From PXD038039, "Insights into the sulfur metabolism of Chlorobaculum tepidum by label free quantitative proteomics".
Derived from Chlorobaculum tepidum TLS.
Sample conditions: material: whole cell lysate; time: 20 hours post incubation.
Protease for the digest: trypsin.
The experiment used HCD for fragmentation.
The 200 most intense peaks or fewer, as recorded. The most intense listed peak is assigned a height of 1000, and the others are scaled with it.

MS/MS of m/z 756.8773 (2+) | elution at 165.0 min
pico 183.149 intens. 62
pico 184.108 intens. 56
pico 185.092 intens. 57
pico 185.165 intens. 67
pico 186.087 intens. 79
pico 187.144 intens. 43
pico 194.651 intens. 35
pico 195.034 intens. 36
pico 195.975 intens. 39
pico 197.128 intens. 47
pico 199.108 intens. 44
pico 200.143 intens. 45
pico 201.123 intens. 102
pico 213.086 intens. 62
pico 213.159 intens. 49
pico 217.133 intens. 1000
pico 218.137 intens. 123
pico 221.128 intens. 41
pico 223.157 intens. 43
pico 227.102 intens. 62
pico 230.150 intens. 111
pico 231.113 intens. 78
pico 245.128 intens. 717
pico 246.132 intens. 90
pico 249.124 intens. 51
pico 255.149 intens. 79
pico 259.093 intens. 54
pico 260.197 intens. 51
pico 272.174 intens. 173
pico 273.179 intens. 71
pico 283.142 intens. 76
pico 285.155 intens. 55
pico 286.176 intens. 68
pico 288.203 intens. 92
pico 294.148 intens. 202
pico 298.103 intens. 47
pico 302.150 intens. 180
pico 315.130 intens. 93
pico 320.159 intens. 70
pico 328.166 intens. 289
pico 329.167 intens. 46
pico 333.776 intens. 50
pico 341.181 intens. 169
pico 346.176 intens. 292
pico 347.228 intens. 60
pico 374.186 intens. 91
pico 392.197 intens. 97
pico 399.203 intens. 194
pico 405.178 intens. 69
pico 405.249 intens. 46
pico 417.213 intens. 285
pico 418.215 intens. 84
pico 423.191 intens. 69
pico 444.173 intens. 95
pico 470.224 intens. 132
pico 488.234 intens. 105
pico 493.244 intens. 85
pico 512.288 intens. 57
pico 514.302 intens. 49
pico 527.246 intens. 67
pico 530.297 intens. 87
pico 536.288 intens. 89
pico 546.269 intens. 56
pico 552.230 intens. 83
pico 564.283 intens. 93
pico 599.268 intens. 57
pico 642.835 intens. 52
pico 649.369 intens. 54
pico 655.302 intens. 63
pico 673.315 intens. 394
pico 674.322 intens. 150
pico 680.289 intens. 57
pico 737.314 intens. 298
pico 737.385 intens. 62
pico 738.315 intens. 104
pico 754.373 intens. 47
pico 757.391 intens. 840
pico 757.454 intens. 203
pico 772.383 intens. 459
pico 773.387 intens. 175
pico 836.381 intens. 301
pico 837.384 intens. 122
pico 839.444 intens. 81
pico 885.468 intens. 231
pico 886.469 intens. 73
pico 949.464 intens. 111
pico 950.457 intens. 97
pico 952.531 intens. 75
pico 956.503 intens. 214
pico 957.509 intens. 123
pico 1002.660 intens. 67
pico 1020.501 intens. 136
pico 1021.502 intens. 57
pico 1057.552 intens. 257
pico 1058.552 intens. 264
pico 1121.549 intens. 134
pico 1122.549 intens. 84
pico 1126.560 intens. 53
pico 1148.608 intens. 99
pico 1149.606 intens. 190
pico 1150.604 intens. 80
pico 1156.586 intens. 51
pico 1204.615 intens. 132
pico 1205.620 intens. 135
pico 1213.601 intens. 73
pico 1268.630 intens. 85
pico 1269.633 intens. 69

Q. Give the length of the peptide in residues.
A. Length: 13 residues.

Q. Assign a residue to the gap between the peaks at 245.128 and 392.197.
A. The observed gap, 147.069, agrees with the residue mass of phenylalanine (F), 147.068.

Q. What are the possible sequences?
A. FPFTAIVGQEEM[+15.9949]K (prob. 99%)

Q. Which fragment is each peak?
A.
217.133	a2
245.128	b2
772.383	y7-CH4SO
673.315	y6-CH4SO
836.381	y7
737.314	y6
346.176	int(PFT)
328.166	int(PFT-H2O)
417.213	int(PFTA)
1058.552	y10-CH4SO 13C
1057.552	y10-CH4SO
885.468	y8-CH4SO
956.503	y9-CH4SO
294.148	y2
302.150	int(FTA-H2O)
773.387	y7-CH4SO 13C
674.322	y6-CH4SO 13C
1020.501	y9
1205.620	y11-CH4SO 13C
1121.549	y10
1204.615	y11-CH4SO
218.137	a2 13C
957.509	y9-CH4SO 13C
837.384	y7 13C
949.464	y8
230.150	y2-CH4SO
488.234	y4-CH4SO
738.315	y6 13C
392.197	b3
444.173	int(GQEE)
564.283	b5
315.130	int(GQE)
374.186	b3-H2O
246.132	b2 13C
536.288	a5
530.297	int(PFTAI)
493.244	b4
1268.630	y11
1122.549	y10 13C
418.215	int(PFTA) 13C
552.230	y4
886.469	y8-CH4SO 13C
320.159	int(FTA)
423.191	y3
1269.633	y11 13C
405.178	y3-H2O
286.176	int(TAI)
1021.502	y9 13C
680.289	y5
546.269	b5-H2O
285.155	int(VGQ)
329.167	int(PFT-H2O) 13C

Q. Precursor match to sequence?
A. The calculated value is m/z 756.8738, and the resulting error is +4.6 ppm.

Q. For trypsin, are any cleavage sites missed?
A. No missed sites.

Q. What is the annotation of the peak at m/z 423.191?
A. The peak at m/z 423.191 comes from y3, that is, the last 3 residues (EMK), charge 1+.